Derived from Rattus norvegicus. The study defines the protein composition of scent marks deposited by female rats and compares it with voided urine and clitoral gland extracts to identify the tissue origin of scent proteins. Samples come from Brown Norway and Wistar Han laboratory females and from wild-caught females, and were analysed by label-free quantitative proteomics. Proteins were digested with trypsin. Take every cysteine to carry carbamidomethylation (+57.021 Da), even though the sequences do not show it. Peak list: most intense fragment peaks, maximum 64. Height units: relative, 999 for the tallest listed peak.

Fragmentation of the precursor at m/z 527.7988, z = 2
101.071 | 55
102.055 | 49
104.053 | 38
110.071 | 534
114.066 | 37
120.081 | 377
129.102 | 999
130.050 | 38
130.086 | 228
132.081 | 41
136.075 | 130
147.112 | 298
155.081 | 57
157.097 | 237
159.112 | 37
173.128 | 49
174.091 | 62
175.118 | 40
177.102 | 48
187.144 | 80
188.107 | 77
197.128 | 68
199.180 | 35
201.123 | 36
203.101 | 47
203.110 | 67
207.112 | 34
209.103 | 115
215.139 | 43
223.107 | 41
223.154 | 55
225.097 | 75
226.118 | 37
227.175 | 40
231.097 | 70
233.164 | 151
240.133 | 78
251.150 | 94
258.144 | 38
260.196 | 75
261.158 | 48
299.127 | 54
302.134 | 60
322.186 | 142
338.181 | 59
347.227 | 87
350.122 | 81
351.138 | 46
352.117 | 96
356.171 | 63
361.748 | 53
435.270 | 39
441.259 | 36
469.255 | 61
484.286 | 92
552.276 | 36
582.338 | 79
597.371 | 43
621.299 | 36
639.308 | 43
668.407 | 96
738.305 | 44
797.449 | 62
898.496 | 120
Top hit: (+43.01)-ITEALHSIK
Match confidence: 90%
Other possibilities: none
Formula: C46H79N13O15
Mass error: +1.1 ppm
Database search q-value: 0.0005
Source protein: Carbonic anhydrase 2 (Ca2, P27139)
Protein positions: 159-167
Peaks accounted for: 147.112 (y1 +K), 260.196 (y2 +I), 347.227 (y3 +S), 484.286 (y4 +H), 597.371 (y5 +L), 668.407 (y6 +A), 797.449 (y7 +E), 898.496 (y8 +T), 157.097 (b1 +(+43.01)-I), 258.144 (b2 +T), 130.086 (y1-NH3), 240.133 (b2-H2O), 129.102 (a1), 173.128 (internal SI-CO), 201.123 (internal SI), 203.101 (internal TE-CO), 223.154 (internal LH-CO), 225.097 (internal HS), 231.097 (internal TE), 251.150 (internal LH), 302.134 (internal TEA), 322.186 (internal ALH), 338.181 (internal LHS), 102.055 (imm E), 110.071 (imm H)